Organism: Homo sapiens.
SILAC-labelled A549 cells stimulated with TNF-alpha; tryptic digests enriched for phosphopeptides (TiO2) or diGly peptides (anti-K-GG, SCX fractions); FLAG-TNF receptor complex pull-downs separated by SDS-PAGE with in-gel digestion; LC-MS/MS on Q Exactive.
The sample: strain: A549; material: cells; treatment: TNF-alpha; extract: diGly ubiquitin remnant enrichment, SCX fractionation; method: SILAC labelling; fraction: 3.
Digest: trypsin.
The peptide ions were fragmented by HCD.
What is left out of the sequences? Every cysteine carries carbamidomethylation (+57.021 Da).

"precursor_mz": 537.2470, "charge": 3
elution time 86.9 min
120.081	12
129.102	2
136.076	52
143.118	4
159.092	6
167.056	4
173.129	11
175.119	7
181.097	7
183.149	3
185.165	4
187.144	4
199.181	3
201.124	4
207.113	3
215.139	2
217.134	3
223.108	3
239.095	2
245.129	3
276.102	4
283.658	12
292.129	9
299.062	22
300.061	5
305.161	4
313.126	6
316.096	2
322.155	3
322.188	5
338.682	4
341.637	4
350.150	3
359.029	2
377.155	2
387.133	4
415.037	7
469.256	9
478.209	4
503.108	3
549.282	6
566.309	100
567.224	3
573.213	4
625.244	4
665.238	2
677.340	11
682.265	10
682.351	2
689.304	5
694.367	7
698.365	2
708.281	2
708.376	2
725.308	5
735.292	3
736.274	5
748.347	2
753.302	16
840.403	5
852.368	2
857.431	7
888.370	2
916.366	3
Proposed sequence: WYQM(ox)GAYQPFFR (confidence 99%)
Modifications: oxidation on M4 | Elemental formula: C78H100N18O18S | Calculated monoisotopic mass: 1608.7184 Da | Mass error: +0.5 ppm | Protein's organism: Homo sapiens | Measured neutral mass: 1608.719 Da | Residues whose order the peaks leave open: W1-Y2
Explained peaks: 175.119 y1, 322.188 y2, 469.256 y3, 566.309 y4, 283.658 y4++, 694.367 y5, 857.431 y6, 350.150 b2, 478.209 b3, 625.244 b4, 682.265 b5, 753.302 b6, 916.366 b7, 305.161 y2-NH3, 549.282 y4-NH3, 677.340 y5-NH3, 840.403 y6-NH3, 665.238 b5-NH3, 689.304 b6-CH4SO, 735.292 b6-H2O, 736.274 b6-NH3, 852.368 b7-CH4SO, 322.155 a2, 725.308 a6, 888.370 a7, 217.134 internal PF-CO, 245.129 internal PF, 276.102 internal QM(ox), 292.129 internal YQ, 120.081 imm. F, 136.076 imm. Y, 159.092 imm. W